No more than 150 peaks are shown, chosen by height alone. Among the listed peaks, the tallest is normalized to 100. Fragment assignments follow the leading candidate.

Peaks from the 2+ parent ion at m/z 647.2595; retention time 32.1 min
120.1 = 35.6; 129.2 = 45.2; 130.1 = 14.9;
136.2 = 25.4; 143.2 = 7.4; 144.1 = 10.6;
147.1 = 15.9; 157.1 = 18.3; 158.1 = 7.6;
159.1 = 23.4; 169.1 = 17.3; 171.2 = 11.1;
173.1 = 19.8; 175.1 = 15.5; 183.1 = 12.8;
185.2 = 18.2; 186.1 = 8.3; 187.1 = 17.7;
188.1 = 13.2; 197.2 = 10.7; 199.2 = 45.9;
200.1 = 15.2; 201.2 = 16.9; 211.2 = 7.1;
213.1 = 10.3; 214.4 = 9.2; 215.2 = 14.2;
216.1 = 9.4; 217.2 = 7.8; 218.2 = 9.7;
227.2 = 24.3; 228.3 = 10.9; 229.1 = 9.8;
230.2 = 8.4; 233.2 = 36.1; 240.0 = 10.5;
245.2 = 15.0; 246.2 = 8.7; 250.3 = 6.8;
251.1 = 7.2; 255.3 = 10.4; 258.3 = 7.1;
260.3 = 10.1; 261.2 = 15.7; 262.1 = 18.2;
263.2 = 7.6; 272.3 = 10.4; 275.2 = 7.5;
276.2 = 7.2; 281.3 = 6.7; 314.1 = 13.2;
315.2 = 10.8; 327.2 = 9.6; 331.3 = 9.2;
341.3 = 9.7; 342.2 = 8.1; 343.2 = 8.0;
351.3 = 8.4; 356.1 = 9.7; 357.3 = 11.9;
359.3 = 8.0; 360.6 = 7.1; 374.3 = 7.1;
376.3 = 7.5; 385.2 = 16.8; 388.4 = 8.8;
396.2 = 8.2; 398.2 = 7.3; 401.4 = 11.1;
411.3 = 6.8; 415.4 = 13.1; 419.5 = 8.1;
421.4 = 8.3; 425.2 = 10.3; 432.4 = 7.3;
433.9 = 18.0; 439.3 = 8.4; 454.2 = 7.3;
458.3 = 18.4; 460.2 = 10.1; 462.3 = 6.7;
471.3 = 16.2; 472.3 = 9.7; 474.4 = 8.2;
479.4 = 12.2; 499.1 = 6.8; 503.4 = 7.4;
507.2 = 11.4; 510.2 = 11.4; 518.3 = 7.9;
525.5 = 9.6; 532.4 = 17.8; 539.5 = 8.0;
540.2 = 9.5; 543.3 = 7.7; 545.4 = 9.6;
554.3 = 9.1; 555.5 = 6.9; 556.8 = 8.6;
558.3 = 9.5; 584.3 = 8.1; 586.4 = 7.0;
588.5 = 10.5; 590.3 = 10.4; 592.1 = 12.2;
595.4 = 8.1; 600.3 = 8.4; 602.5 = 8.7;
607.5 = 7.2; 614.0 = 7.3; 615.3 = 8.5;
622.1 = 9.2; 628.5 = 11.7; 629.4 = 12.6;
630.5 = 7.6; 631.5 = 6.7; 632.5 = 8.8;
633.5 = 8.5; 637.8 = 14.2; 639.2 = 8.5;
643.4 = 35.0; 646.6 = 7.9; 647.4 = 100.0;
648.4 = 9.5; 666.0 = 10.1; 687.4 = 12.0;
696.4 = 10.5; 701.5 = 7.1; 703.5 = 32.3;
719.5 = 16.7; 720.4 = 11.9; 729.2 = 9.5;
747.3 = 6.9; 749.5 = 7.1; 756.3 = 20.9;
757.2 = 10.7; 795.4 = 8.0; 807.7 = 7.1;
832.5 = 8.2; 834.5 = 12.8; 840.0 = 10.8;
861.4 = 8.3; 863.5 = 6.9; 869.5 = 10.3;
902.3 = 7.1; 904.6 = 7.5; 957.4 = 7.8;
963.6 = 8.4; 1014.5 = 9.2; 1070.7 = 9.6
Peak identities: 147.1 is y1 | 425.2 is y3 | 540.2 is y4 | 687.4 is y5 | 834.5 is y6 | 331.3 is b3 | 460.2 is b4 | 129.2 is y1-H2O | 199.2 is b2-NH3 | 314.1 is b3-NH3 | 120.1 is imm(F)
Proposed peptides:
1) TNDEFFDM[Oxidation]MK, 75%
2) TNDEFFDMM[Oxidation]K, 20%
Localization is not certain.
Protein: Transcription termination factor Rho (rho, P57652)
Position in protein: 408-417

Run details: Origin (species): Buchnera aphidicola str. APS (Acyrthosiphon pisum). Buchnera cells isolated from pea aphids, lysed (lysozyme, EDTA, Triton, DNase), pH 10, 5000g spins, 30,000g pellet in TET buffer; SDS-PAGE bands excised; C18 nanoLC-MS/MS on Orbitrap Fusion, HCD; SEQUEST/Proteome Discoverer. Recorded for this sample: strain: APS (symbiont of Acyrthosiphon pisum); material: Buchnera cells isolated from pea aphids; host: Acyrthosiphon pisum line LSR1, 4th instar. Proteins were cut into peptides with trypsin. Data were collected on Orbitrap Fusion. Low-resolution MS/MS; allow 0.5 m/z on fragment masses.